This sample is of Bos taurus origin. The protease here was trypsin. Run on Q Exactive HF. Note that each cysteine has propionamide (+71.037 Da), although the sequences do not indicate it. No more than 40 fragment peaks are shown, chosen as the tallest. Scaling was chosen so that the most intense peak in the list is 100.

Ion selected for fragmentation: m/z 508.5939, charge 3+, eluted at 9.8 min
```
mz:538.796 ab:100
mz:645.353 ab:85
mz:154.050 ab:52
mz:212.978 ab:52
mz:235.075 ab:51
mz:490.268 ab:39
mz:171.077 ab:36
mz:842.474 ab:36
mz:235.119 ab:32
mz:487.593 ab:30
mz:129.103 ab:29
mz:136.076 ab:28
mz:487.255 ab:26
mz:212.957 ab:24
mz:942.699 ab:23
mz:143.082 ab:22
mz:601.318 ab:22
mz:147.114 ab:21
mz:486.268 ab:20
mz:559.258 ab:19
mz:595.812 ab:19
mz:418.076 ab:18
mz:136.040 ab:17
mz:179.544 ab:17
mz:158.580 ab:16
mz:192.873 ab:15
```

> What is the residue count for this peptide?
13 amino acid residues.

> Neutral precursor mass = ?
First m/z − 1.00728, then × 3: 1522.760 Da.

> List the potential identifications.
SM[+15.9949]VNPHIQKDNPK 99%

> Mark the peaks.
129.103 is y1-H2O | 147.114 is y1 | 171.077 is b2-CH4SO | 235.075 is b2 | 235.119 is int(PH) | 490.268 is y8++ | 538.796 is y9++ | 595.812 is y10++ | 645.353 is y11++ | 842.474 is y7

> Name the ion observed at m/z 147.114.
The peak at m/z 147.114 is y1: the last residue (K), charge 1+.

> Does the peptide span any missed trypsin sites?
Missed sites: 1, after K9.